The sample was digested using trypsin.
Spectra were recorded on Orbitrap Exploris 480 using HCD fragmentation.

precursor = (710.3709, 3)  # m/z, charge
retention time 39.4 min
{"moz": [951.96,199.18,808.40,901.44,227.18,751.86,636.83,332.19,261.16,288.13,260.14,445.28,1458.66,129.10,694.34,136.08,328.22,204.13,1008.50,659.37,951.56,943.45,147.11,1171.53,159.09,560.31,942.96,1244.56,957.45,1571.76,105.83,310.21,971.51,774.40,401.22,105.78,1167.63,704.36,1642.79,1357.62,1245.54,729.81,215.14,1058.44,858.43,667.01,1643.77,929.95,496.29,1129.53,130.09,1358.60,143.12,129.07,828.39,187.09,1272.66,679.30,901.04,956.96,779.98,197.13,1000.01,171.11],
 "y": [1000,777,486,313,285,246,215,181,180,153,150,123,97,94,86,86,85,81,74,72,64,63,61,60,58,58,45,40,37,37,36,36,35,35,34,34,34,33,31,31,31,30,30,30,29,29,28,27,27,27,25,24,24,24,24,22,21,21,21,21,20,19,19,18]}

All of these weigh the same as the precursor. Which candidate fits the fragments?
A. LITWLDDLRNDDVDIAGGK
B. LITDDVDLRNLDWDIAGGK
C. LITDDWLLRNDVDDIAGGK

Final answer: A, LITWLDDLRNDDVDIAGGK. Ion matches (b and y): 18 for A, 11 for B and 14 for C.

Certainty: confident
Fragment matches:
y1	147.11
y2	204.13
y3	261.16
y4	332.19
y5	445.28
y6	560.31
y7	659.37
y8	774.40
y12	1272.66
y12^2+	636.83
y13^2+	694.34
y14^2+	751.86
y15^2+	808.40
y16^2+	901.44
y17^2+	951.96
y18^2+	1008.50
b2	227.18
b3	328.22
y1-18	129.10
y1-17	130.09
y17-18^2+	942.96
y17-17^2+	943.45
b3-18	310.21
b4-18	496.29
a2	199.18
AG internal	129.07
IT-18 internal	197.13
IT internal	215.14
TW-28 internal	260.14
TW internal	288.13
ITW internal	401.22
imm(W)	159.09